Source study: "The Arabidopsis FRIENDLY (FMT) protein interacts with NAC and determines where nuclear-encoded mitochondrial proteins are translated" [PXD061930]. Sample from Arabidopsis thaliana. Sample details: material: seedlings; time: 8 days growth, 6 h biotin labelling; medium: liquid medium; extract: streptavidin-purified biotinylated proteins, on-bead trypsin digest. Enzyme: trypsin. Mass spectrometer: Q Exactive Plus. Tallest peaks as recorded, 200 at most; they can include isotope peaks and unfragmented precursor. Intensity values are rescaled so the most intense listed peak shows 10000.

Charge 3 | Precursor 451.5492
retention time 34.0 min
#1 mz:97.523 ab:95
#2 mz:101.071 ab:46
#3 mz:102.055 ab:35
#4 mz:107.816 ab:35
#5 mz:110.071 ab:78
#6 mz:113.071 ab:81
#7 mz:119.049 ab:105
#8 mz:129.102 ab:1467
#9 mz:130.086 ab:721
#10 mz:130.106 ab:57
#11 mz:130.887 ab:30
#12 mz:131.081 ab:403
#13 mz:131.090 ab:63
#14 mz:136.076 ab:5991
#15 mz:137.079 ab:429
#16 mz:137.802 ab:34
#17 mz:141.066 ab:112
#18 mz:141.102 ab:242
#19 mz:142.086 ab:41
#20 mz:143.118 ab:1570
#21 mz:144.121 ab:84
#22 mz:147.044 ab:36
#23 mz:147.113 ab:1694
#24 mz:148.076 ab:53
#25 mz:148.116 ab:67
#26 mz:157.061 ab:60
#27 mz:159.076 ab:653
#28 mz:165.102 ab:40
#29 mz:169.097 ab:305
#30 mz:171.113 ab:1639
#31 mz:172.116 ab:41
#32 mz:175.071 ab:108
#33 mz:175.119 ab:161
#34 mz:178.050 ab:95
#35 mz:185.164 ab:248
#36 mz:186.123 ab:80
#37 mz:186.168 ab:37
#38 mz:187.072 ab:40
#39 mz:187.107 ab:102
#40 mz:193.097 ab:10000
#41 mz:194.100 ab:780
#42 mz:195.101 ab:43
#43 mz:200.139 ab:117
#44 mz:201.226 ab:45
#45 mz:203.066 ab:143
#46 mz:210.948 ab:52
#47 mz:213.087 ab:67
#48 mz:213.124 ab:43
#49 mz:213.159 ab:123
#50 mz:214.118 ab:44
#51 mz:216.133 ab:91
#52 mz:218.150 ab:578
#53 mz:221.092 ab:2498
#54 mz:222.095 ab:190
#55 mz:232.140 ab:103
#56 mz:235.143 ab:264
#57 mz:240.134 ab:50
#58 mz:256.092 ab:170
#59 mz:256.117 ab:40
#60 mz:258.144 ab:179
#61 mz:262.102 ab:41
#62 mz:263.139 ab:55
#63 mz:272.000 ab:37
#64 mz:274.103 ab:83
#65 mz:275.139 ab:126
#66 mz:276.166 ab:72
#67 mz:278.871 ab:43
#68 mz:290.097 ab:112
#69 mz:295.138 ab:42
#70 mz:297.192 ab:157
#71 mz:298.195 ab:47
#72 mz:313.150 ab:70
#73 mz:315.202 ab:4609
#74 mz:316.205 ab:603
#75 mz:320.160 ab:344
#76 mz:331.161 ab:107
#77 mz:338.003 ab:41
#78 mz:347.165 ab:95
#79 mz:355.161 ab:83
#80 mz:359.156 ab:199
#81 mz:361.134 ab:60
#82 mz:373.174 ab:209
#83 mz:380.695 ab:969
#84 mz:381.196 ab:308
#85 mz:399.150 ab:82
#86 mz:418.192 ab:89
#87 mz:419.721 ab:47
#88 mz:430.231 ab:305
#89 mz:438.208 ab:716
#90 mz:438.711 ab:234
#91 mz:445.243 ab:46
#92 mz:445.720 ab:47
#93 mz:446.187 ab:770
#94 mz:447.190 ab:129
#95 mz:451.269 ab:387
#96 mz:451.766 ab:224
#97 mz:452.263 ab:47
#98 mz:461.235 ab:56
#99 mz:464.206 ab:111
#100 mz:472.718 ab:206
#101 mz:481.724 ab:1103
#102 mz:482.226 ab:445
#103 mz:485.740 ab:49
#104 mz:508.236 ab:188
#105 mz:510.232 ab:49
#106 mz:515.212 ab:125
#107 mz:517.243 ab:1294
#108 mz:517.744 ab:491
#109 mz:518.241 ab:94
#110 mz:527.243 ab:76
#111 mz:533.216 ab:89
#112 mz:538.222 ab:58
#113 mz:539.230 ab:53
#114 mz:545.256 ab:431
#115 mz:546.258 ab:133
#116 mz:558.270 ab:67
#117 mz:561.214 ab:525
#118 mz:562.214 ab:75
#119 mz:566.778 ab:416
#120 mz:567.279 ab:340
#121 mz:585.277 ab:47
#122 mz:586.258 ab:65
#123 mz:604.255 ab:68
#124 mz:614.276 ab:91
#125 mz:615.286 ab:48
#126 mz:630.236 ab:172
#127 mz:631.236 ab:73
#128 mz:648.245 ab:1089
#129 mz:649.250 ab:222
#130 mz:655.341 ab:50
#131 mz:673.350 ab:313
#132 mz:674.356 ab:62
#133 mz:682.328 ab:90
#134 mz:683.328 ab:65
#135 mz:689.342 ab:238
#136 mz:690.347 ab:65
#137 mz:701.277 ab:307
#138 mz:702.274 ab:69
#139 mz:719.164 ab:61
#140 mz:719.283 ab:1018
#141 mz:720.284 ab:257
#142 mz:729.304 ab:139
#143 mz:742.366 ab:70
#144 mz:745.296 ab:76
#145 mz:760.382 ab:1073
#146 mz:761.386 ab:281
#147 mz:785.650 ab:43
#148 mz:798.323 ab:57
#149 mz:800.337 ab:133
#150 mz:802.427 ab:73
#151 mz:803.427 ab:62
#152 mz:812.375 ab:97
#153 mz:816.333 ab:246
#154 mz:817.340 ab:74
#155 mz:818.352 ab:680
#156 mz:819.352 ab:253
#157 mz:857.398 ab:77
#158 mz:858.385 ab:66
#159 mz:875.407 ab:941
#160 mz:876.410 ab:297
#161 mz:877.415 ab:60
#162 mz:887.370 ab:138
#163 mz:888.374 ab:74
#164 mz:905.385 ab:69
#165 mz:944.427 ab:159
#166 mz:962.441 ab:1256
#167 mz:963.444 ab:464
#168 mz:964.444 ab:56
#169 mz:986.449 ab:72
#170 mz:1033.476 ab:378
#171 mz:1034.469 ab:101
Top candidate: GYVASN[Deamidated]SKDDPAK
Match confidence: 0.99
Mass error: +0.1 ppm | Matched intensity: 82% | Backbone bonds with an ion: 11 of 12 | Order not shown by the fragments: G1-Y2
Fragment matches: 129.102 y1-H2O, 130.086 y1-NH3, 130.106 y1-H2O M+1, 131.081 int. AS-CO, 136.076 immonium Y, 137.079 immonium Y M+1, 141.066 int. AS-H2O, 141.102 int. PA-CO, 143.118 int. VA-CO, 144.121 int. VA-CO M+1, 147.113 y1, 148.116 y1 M+1, 159.076 int. AS, 169.097 int. PA, 171.113 int. VA, 172.116 int. VA M+1, 175.071 int. SN[Deamidated]-CO, 193.097 a2, 194.100 a2 M+1, 195.101 a2 M+2, 200.139 y2-H2O, 203.066 int. SN[Deamidated], 213.087 int. DP, 216.133 int. SK, 218.150 y2, 221.092 b2, 222.095 b2 M+1, 235.143 int. YV-CO, 240.134 int. VAS-H2O, 256.092 int. ASN[Deamidated]-H2O, 258.144 int. VAS, 263.139 int. YV, 274.103 int. ASN[Deamidated], 290.097 int. SN[Deamidated]S, 297.192 y3-H2O, 298.195 y3-H2O M+1, 313.150 int. N[Deamidated]SK-H2O, 315.202 y3, 316.205 y3 M+1, 320.160 b3, 331.161 int. N[Deamidated]SK, 359.156 int. KDD, 361.134 int. ASN[Deamidated]S, 373.174 int. VASN[Deamidated], 380.695 y7++, 381.196 y7++ M+1, 399.150 int. DDPA, 418.192 int. SN[Deamidated]SK, 430.231 y4, 438.208 y8++, 438.711 y8++ M+1, 446.187 int. N[Deamidated]SKD, 447.190 int. N[Deamidated]SKD M+1, 472.718 y9-H2O++, 481.724 y9++, 482.226 y9++ M+1, 508.236 y10-H2O++, 517.243 y10++, 517.744 y10++ M+1, 518.241 y10++ M+2, 527.243 y5-H2O, 545.256 y5, 546.258 y5 M+1, 566.778 y11++, 567.279 y11++ M+1, 655.341 y6-H2O, 673.350 y6, 674.356 y6 M+1, 742.366 y7-H2O, 760.382 y7, 761.386 y7 M+1, 857.398 y8-H2O, 858.385 y8-NH3, 875.407 y8, 876.410 y8 M+1, 877.415 y8 M+2, 944.427 y9-H2O, 962.441 y9, 963.444 y9 M+1, 964.444 y9 M+2, 1033.476 y10